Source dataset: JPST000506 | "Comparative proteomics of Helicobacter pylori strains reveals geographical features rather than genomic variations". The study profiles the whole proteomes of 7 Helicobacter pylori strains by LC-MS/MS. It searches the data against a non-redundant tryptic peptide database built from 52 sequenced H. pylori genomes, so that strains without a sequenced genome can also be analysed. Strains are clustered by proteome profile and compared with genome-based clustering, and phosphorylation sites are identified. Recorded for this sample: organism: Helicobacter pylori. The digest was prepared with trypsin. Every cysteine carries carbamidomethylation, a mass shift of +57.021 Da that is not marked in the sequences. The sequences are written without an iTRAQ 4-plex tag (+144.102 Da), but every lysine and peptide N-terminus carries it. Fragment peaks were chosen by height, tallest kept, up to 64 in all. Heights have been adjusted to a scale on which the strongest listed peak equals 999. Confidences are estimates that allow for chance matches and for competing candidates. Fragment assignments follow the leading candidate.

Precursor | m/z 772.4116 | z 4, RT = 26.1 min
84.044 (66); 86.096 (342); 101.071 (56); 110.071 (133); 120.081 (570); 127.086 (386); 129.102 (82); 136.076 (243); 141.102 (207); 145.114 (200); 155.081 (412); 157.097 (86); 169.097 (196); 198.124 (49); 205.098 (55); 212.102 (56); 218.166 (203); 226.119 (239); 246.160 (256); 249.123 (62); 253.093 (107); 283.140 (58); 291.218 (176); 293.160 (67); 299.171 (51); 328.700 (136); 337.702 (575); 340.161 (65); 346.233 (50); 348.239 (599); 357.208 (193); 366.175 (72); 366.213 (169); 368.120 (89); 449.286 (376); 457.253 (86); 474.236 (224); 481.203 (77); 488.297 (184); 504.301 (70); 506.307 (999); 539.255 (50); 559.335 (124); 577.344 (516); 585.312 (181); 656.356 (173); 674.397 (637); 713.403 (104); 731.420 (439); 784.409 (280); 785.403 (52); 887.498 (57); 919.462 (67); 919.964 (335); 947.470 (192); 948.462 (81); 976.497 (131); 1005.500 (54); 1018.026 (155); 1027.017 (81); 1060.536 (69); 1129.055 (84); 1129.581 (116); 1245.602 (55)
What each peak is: 291.218 y(1), 348.239 y(2), 449.286 y(3), 506.307 y(4), 577.344 y(5), 674.397 y(6), 337.702 y(6) 2+, 731.420 y(7), 366.213 y(7) 2+, 887.498 y(9), 246.160 b(1), 457.253 b(3), 585.312 b(4), 656.356 b(5), 784.409 b(6), 947.470 b(7), 919.964 b(15) 2+, 976.497 b(16) 2+, 1027.017 b(17) 2+, 488.297 y(4)-H2O, 559.335 y(5)-H2O, 328.700 y(6)-H2O 2+, 713.403 y(7)-H2O, 357.208 y(7)-H2O 2+, 1018.026 b(17)-H2O 2+, 218.166 a(1), 127.086 int(GP-CO), 129.102 int(GV-CO), 141.102 int(PA-CO), 155.081 int(GP), 157.097 int(GV), 169.097 int(PA), 205.098 int(FG), 212.102 int(PN), 226.119 int(GPA), 249.123 int(TF), 253.093 int(DH), 283.140 int(GPAG), 299.171 int(IAN), 340.161 int(PNQ), 368.120 int(DHD), 481.203 int(LDHD), 539.255 int(PNQAQ), 84.044 Q-NH3 immonium, 86.096 L/I immonium, 101.071 Q immonium, 110.071 H immonium, 120.081 F immonium, 136.076 Y immonium
Peptide call: TPNQAQYIANILDHDITFGVGPAGTGK
Probability: 0.99
Modifications: only the fixed ones; Matched intensity: 89%; Neutral mass: 3085.617 Da